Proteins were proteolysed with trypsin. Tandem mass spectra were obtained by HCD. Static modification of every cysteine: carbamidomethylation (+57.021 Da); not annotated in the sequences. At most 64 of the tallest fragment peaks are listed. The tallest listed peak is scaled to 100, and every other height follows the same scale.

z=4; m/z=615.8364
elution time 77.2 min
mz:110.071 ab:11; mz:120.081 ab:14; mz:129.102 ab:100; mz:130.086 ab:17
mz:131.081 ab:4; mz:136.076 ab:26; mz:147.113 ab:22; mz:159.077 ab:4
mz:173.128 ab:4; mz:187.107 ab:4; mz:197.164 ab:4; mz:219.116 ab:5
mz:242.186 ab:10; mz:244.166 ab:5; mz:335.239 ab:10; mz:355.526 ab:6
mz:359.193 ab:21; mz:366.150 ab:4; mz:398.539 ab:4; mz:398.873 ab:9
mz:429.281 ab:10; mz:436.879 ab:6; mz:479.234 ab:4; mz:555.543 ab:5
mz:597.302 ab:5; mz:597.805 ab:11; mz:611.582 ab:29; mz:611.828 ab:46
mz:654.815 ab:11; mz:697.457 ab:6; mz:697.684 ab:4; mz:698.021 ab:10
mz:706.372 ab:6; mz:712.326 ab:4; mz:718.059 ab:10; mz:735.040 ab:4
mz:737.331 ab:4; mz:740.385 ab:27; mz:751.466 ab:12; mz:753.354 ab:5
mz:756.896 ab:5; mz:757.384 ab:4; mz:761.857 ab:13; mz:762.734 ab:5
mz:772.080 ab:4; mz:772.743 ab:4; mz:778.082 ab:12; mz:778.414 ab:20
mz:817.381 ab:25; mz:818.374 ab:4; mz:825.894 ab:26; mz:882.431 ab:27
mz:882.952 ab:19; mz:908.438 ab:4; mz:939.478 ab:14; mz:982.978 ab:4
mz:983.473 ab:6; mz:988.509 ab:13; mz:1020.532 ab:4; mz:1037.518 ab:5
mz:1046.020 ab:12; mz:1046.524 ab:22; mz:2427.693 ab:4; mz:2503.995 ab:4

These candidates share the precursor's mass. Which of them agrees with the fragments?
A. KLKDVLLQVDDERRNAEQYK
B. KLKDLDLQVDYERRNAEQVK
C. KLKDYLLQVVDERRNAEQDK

A - KLKDVLLQVDDERRNAEQYK. Matched fragment ions of the b and y series: 18 for A, 8 for B and 8 for C.

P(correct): 99%
Peak identities: 147.113 is y1; 355.526 is y8³⁺; 597.302 is y9²⁺; 398.539 is y9³⁺; 654.815 is y10²⁺; 436.879 is y10³⁺; 712.326 is y11²⁺; 761.857 is y12²⁺; 825.894 is y13²⁺; 882.431 is y14²⁺; 988.509 is y16²⁺; 1046.020 is y17²⁺; 697.684 is y17³⁺; 740.385 is y18³⁺; 778.082 is y19³⁺; 242.186 is b2; 697.457 is b6; 772.080 is b19³⁺; 129.102 is y1-H2O; 130.086 is y1-NH3; 753.354 is y12-NH3²⁺; 817.381 is y13-NH3²⁺; 1037.518 is y17-NH3²⁺; 611.582 is p-NH3⁴⁺; 136.076 is Y immonium; 611.828 is p-NH3⁴⁺+i; 778.414 is y19³⁺+i; 1046.524 is y17²⁺+i